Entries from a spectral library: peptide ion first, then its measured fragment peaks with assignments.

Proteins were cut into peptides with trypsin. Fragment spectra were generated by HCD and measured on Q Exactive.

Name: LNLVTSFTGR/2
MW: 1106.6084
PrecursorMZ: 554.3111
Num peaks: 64
84.0452 3
84.0813 2
86.0914 2
86.0968 100 immonium L/I
96.9032 1
101.0708 1
102.0552 2
120.0807 52 immonium F
129.1022 5
136.0755 17
143.1176 4
147.1127 2
155.1180 2
157.1329 2
158.0920 4 y1-NH3
173.1277 6 internal VT-CO
175.1188 13 y1
183.1128 9 internal VT-H2O
185.1277 2
185.1645 7 internal LV-CO
200.1387 9 a2
201.1229 7 internal VT
211.1072 9 b2-NH3
213.1595 4 internal LV
217.0807 2
228.1337 61 b2
232.1397 12 y2
233.1640 40
235.1066 2 internal SF
249.1227 2 internal FT
261.1591 14
296.1959 7
316.1536 2
322.1367 1
327.2034 2 internal NLV
333.1864 2 y3
341.2178 17 b3
346.1820 9
347.1801 4
395.2647 7
417.2180 12
463.2231 1
478.2402 2
480.2563 2 y4
488.2561 2
530.3035 18
559.3184 10
567.2886 10 y5
624.3058 2
629.3755 7
630.3748 12
650.3205 1 y6-H2O
668.3348 49 y6
672.3965 6
729.3918 2
730.3917 2
743.4362 4
744.4036 5
745.4010 8
767.4008 21 y7
845.4404 10
846.4461 28
880.4857 13 y8
993.5223 6
Match probability: 99%